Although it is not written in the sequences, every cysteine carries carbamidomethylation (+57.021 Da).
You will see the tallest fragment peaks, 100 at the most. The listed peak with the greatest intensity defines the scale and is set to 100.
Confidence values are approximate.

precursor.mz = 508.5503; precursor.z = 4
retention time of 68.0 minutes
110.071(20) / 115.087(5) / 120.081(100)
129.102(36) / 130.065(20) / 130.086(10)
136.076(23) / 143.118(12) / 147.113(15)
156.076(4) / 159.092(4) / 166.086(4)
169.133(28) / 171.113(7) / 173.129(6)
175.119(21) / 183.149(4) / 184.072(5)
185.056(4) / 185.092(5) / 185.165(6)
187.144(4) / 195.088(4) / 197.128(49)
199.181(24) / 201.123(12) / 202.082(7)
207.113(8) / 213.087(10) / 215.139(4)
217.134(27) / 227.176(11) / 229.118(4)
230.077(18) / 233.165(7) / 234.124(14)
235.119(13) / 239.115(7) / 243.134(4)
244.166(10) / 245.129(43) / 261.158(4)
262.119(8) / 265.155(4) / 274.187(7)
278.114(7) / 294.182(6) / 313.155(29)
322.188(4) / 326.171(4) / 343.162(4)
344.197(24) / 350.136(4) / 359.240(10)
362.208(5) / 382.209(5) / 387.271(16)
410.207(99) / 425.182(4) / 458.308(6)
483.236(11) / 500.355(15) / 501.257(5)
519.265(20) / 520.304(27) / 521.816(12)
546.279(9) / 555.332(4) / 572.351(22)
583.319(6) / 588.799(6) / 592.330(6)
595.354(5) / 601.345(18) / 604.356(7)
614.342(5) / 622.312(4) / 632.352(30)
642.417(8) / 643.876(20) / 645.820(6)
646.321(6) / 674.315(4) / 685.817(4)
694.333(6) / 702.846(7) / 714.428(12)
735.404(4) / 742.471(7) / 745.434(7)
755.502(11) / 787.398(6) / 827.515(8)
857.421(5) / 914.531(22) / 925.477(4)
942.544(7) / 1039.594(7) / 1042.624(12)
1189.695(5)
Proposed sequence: HPGAVGILPFKGDELLLVR
Estimated probability: 0.99
Competing matches: none
Monoisotopic mass: 2030.1677 Da
Precursor mass error: +2.2 ppm
Cleavages seen: 11 of 18
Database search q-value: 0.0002
Fragment annotation:
175.119	y1
274.187	y2
387.271	y3
500.355	y4
914.531	y8
1042.624	y9
521.816	y9(2+)
1189.695	y10
595.354	y10(2+)
643.876	y11(2+)
235.119	b2
519.265	b6
632.352	b7
745.434	b8
501.257	b6-H2O
614.342	b7-H2O
604.356	a7
382.209	internal-PGAVG
674.315	internal-PFKGDE
110.071	Imm-H
120.081	Imm-F

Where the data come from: The enzyme used for digestion was trypsin. Precursors were fragmented using HCD; instrument: Orbitrap Exploris 480.